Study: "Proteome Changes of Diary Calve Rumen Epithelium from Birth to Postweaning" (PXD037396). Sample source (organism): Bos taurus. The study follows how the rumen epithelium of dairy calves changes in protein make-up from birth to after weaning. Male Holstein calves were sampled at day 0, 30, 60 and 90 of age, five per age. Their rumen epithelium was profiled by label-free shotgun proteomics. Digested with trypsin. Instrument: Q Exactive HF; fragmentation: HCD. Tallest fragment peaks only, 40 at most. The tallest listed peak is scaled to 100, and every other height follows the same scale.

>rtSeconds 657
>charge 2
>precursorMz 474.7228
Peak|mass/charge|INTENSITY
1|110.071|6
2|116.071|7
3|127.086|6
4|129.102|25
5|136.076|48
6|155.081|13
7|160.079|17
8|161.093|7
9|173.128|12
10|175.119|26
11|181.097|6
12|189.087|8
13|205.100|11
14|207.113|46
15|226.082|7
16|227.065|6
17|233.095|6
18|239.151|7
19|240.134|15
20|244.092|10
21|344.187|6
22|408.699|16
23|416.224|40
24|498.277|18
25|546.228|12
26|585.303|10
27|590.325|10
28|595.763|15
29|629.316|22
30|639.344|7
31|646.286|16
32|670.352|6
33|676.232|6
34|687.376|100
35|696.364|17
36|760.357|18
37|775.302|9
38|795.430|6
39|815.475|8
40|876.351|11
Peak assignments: y1 +R 175.119 | y4 +SVH 498.277 | y5 +M 629.316 | y6 +M 760.357 | b2 +ST 189.087 | a2 161.093 | Imm-H 110.071
ID: STMMSVHR
Probability: 98%
Next best: none
Formula: C37H65N13O12S2
Precursor error: -0.7 ppm
Explained intensity: 16%
From protein: ATP synthase peripheral stalk subunit OSCP, mitochondrial (ATP5PO, P13621)
Protein positions: 129-136
Species: Bos taurus
Termini: one end was not made by the enzyme
Order taken from the database: S1-T2, S5-H7